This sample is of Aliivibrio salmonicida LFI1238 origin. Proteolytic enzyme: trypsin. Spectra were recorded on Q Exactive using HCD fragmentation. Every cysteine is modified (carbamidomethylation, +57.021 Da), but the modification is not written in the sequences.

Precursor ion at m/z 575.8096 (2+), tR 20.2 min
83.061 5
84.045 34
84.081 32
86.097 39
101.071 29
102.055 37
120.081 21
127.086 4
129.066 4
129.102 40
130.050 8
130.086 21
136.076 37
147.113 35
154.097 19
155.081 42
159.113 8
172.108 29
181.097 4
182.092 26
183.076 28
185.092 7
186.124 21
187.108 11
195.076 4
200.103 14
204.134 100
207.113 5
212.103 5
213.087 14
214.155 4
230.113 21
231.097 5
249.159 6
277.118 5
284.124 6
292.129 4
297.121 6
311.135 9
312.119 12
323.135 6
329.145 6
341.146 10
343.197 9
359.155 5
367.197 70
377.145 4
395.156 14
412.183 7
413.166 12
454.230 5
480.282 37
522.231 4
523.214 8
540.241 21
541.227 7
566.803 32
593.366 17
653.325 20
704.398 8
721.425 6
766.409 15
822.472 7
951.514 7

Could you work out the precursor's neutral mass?
By the relation M = (m/z − 1.00728) × 2, M is 1149.605 Da.

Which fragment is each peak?
147.113	y1
204.134	y2
367.197	y3
480.282	y4
593.366	y5
721.425	y6
822.472	y7
951.514	y8
200.103	b2
329.145	b3
129.102	y1-H2O
130.086	y1-NH3
186.124	y2-H2O
187.108	y2-NH3
704.398	y6-NH3
182.092	b2-H2O
183.076	b2-NH3
311.135	b3-H2O
312.119	b3-NH3
412.183	b4-H2O
413.166	b4-NH3
540.241	b5-H2O
541.227	b5-NH3
653.325	b6-H2O
766.409	b7-H2O
101.071	a1
172.108	a2
566.803	precursor-H2O 2+
212.103	internal TQ-H2O
213.087	internal ET-H2O
230.113	internal TQ
231.097	internal ET
341.146	internal ETQ-H2O
343.197	internal TQI
359.155	internal ETQ
84.045	imm. E-H2O
84.081	imm. K-NH3
86.097	imm. L/I
102.055	imm. E
136.076	imm. Y

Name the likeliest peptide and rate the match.
QAETQILYGK (almost certain)

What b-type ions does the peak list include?
b2 and b3.